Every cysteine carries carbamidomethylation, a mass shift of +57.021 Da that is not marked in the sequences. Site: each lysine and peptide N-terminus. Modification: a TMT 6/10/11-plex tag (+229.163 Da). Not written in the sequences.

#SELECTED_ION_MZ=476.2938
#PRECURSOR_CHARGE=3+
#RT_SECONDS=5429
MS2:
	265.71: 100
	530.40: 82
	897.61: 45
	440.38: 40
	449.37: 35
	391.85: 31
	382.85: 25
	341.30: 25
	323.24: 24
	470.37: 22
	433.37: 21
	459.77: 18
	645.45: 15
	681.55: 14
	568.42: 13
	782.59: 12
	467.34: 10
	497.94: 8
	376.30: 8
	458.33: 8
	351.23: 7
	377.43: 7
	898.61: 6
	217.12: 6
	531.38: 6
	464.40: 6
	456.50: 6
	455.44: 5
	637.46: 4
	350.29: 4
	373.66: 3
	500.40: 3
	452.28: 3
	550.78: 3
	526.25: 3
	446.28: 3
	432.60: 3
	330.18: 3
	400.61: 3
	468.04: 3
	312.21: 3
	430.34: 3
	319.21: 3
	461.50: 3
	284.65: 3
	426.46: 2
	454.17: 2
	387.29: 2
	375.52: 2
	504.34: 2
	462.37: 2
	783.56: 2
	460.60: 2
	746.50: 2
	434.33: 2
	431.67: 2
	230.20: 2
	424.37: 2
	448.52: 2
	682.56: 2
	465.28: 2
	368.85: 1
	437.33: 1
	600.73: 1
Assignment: PIQLTDPGK (99%)
Modified residues: only the fixed ones
Molecular formula: C59[13C]8H113N13[15N]2O18
Monoisotopic mass: 1425.8597 Da
Precursor mass error: -0.1 ppm
Matched intensity: 79%
Cleavages seen: 7 of 8
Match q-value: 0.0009
Protein: RNA 3'-terminal phosphate cyclase-like protein (RCL1, Q9Y2P8)
Position in protein: 179-187
Organism: Homo sapiens
Fragment matches: y3++ 265.71 | y4++ 323.24 | b4++ 341.30 | y1 376.30 | b5-H2O++ 382.85 | b5++ 391.85 | y6++ 430.34 | y2 433.37 | y2 iso1 434.33 | b2 440.38 | b6++ 449.37 | p-H2O+++ 470.37 | b7++ 497.94 | y3 530.40 | y3 iso1 531.38 | b3 568.42 | y4 645.45 | b4 681.55 | b4 iso1 682.56 | y5 746.50 | b5 782.59 | b5 iso1 783.56 | b6 897.61 | b6 iso1 898.61

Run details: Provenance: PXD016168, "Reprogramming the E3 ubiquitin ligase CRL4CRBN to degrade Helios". The sample was prepared from Homo sapiens. Experimental condition: run type: fraction series; strain: Jurkat; material: cells; health: T-cell acute lymphoblastic leukemia cell line; time: 4 hours; tmt channels: vehicle (DMSO) x3, ALV1 1 µM, ALV2 1 µM; fraction: 21. Proteolytic enzyme: trypsin. These are CID spectra acquired on Orbitrap Fusion Lumos. Low-resolution MS/MS; allow 0.5 m/z on fragment masses.